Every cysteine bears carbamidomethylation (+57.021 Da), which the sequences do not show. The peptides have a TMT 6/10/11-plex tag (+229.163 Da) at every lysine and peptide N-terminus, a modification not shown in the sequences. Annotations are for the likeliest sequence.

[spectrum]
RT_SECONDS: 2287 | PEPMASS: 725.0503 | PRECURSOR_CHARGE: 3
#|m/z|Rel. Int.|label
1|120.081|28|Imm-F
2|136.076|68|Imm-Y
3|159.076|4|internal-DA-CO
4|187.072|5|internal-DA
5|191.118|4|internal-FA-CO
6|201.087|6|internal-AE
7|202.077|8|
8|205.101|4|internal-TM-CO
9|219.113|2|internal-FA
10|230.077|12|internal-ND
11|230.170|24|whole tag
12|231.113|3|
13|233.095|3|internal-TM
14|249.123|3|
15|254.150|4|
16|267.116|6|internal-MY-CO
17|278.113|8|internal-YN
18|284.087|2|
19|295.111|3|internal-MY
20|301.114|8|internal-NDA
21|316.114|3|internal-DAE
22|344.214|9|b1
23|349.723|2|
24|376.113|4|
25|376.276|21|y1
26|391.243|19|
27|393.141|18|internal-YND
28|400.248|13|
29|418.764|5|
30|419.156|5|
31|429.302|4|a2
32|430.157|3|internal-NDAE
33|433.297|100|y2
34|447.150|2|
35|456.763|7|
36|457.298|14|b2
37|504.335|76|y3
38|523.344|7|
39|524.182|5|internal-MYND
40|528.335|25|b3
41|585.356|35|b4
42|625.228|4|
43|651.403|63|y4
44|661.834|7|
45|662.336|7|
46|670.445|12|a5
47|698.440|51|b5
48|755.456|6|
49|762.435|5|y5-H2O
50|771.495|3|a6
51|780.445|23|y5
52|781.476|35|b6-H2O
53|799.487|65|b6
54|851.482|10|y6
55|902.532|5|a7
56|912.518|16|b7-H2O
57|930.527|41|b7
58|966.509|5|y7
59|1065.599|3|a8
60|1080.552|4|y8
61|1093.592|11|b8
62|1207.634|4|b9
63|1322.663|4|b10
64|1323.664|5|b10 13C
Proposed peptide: NLAGLTMYNDAEFAGK
Match probability: 0.99
Not ruled out: none in contention
Mods: only the fixed ones
Chemical formula: C91[13C]8H155N21[15N]2O29S
Monoisotopic mass: 2172.1291 Da
Precursor mass error: -0.0 ppm
Intensity explained: 89%
Backbone bonds with an ion: 15 of 15
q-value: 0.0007
Observed mass: 2172.129 Da
Order not fixed by the main ion series: none

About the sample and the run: The sample was sourced from Chryseobacterium sp. P567. Experimental condition: strain: WX1; material: cells; time: 24 h; medium: doxycycline degradation medium. The peptides come from proteins digested with trypsin. Instrument: Orbitrap Exploris 480 (fragmentation by HCD).